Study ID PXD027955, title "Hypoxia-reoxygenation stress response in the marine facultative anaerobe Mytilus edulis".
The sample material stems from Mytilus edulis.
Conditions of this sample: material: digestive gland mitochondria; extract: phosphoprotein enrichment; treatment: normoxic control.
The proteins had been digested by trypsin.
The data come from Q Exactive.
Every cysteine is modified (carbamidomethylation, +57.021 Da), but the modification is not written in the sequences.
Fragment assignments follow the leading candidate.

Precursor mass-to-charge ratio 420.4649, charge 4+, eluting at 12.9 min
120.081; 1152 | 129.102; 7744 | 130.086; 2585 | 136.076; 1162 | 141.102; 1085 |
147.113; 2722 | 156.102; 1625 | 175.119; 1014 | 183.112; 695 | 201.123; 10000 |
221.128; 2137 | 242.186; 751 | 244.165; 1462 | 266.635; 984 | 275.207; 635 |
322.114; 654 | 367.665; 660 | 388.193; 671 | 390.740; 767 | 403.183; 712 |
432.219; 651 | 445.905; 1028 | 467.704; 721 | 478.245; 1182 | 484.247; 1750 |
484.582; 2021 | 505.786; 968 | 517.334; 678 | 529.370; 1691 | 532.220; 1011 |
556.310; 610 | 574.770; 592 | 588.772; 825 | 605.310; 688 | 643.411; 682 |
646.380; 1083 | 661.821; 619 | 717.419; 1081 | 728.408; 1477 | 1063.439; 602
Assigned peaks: y1 +K 147.11; y2 +K 275.21; y4 +EL 517.33; y5 +E 646.38; y6 +A 717.42; y9^2 +KEH 556.31; y11^3 +SH 445.91; y12^3 +D 484.25; y1-H2O 129.10; y1-NH3 130.09; a2 201.12; y12^3 13C 484.58
Possible sequences:
- DIDSHKEHAEELKK, probability 0.99
Monoisotopic mass: 1677.8322 Da | Precursor mass error: -1.0 ppm | Share of listed intensity explained: 54% | Cleavages seen: 8 of 13 | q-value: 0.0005 | Order taken from the database: D1-I2, S4-H5, K6-H8, E11-L12